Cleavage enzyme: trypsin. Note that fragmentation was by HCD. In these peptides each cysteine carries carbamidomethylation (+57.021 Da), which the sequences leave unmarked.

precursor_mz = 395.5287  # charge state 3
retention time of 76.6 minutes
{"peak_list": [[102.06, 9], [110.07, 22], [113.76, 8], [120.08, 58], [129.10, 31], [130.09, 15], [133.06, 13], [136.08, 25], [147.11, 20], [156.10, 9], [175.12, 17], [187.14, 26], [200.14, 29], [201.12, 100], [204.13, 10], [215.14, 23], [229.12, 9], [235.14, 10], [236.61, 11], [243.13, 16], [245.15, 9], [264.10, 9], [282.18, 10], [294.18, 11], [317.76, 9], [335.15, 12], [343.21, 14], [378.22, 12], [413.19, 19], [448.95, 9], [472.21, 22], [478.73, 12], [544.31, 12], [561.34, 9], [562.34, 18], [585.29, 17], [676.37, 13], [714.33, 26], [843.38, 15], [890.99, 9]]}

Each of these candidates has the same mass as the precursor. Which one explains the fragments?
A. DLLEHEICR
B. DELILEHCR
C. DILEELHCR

Pick C, DILEELHCR.

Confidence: 0.99
Interpreted peaks:
Imm-E	102.06
Imm-H	110.07
y1	175.12
a2	201.12
b2	229.12
y3^2	236.61
y2	335.15
y6-18^2	413.19
y3	472.21
y7^2	478.73
y4	585.29
y5	714.33
y6	843.38